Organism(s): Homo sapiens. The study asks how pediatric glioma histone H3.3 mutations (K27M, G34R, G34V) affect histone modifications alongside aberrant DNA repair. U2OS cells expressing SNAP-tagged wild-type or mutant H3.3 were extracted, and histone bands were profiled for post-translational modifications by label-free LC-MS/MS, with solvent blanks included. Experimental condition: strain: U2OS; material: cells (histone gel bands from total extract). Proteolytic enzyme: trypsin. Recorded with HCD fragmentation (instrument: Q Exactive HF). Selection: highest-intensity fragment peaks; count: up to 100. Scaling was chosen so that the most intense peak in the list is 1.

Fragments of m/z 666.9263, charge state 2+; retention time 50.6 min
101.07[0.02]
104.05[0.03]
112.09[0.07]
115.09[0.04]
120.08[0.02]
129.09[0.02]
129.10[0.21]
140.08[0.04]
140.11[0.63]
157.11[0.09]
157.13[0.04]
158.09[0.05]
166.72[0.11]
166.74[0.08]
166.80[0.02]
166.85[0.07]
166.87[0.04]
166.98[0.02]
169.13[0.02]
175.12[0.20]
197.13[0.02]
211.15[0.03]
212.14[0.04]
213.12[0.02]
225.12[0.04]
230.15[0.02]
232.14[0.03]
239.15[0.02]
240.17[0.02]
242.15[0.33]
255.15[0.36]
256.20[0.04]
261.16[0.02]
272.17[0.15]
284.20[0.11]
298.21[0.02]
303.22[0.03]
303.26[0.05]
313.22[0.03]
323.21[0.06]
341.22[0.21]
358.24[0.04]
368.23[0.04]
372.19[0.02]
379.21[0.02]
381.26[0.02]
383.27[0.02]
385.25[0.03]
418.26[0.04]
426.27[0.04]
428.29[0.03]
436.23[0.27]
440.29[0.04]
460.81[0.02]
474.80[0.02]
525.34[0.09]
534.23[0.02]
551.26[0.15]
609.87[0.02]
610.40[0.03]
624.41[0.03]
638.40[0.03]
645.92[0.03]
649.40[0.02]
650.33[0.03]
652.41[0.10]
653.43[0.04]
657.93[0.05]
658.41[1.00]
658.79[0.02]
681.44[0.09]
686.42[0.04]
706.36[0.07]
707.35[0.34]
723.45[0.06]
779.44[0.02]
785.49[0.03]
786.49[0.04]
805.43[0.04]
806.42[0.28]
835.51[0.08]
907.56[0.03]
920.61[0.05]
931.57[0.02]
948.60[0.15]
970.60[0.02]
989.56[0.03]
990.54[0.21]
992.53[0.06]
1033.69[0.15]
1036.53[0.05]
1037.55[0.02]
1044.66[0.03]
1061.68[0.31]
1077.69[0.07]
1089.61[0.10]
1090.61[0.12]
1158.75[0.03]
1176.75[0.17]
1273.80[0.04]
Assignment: RVGLK[+56.0262]APGIIPR
Chance of being right: 90%
Formula: C61H109N19O14
Calculated monoisotopic mass: 1331.8401 Da
Precursor mass error: -1.6 ppm
Matched intensity: 45%
Bond coverage: 8 of 11
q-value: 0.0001
Source protein: ATP synthase F(1) complex subunit alpha, mitochondrial (ATP5F1A, P25705)
Protein's organism: Homo sapiens
Observed mass: 1331.838 Da
Matched peaks:
m/z 175.12: y1
m/z 272.17: y2
m/z 385.25: y3
m/z 652.41: y6
m/z 723.45: y7
m/z 1077.69: y10
m/z 1176.75: y11
m/z 610.40: b5
m/z 681.44: b6
m/z 341.22: b6++
m/z 835.51: b8
m/z 418.26: b8++
m/z 948.60: b9
m/z 474.80: b9++
m/z 1061.68: b10
m/z 1158.75: b11
m/z 157.11: y1-H2O
m/z 158.09: y1-NH3
m/z 255.15: y2-NH3
m/z 368.23: y3-NH3
m/z 239.15: b2-NH3
m/z 931.57: b9-NH3
m/z 1044.66: b10-NH3
m/z 920.61: a9
m/z 1033.69: a10
m/z 657.93: precursor-H2O++
m/z 658.41: precursor-NH3++
m/z 284.20: int(GII)
m/z 426.27: int(GLK[+56.0262]A)
m/z 112.09: immonium R-NH3